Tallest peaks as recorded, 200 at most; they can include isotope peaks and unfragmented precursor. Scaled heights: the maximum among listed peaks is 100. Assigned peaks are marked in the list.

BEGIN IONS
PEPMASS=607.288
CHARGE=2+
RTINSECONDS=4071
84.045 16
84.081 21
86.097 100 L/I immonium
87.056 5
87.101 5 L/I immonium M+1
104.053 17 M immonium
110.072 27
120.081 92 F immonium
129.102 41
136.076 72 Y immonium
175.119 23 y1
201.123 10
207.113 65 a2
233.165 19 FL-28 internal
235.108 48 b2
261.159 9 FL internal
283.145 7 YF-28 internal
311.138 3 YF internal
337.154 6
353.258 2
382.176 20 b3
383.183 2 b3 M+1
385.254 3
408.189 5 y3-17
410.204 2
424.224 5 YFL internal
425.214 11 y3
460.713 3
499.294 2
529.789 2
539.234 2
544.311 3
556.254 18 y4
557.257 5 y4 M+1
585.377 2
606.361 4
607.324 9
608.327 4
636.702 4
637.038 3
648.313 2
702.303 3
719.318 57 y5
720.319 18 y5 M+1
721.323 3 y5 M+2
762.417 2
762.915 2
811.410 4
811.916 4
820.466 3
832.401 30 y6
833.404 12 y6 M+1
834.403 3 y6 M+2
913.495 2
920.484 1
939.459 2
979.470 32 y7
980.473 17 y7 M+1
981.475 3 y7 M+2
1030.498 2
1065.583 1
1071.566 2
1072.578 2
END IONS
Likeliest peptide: AYFLYMYSR [high]
Modifications: none
Formula: C59H80N12O14S
Calculated mass: 1212.5638 Da
Explained intensity: 78%
Protein: Cell division cycle protein 23 homolog (Cdc23, Q8BGZ4)
Location: 114-122
Taxon: Mus musculus
Measured neutral mass: 1212.561 Da

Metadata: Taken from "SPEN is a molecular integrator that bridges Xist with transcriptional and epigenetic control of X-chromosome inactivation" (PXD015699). The sample originates from Mus musculus. Sample conditions: material: nuclear extract; extract: GFP-trap immunoprecipitate. Cleaved with trypsin. MS2 spectra: HCD, acquired on Q Exactive HF-X.